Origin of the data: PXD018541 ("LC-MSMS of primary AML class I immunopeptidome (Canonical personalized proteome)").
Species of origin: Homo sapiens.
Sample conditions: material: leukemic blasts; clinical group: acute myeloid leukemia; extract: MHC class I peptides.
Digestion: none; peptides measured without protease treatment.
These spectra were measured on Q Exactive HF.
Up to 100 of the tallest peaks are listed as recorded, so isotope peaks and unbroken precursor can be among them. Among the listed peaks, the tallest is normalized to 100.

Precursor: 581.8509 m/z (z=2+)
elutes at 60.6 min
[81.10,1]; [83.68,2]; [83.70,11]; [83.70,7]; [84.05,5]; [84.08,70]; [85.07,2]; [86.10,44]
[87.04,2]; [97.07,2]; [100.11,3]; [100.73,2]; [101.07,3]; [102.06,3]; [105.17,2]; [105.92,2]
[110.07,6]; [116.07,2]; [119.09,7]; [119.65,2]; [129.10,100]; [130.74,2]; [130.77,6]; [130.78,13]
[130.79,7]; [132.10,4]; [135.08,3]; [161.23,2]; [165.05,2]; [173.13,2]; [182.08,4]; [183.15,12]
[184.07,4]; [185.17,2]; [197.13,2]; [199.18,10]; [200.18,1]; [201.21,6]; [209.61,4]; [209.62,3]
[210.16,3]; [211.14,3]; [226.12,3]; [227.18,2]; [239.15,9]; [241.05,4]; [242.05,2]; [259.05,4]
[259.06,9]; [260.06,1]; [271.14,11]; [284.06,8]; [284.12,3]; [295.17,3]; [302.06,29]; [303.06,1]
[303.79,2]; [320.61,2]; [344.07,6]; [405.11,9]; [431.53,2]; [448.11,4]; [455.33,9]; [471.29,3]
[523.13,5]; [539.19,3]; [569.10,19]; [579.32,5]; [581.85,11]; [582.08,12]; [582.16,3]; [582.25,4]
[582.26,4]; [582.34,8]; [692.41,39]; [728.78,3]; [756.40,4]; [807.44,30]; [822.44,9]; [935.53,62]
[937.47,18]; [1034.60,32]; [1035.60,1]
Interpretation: KVKDLRQYL, probability 0.99
Modifications: none; Formula: C53H91N15O14; Calculated monoisotopic mass: 1161.6870 Da; Bonds covered: 7 of 8; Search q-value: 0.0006; From protein: E3 ubiquitin-protein ligase RNF34 (RNF34, Q969K3); Position in protein: 119-127; Species: Homo sapiens; Precursor neutral mass: 1161.687 Da; Order not shown by the fragments: R6-Q7
Peaks accounted for: imm Q-17 84.05; imm K-17 84.08; imm L/I 86.10; imm Q 101.07; y1 132.10; a2 200.18; b2-18 210.16; b2-17 211.14; y2 295.17; b4 471.29; y4 579.32; precursor^2 581.85; y5 692.41; y6 807.44; y7 935.53; y8 1034.60; y8 M+1 1035.60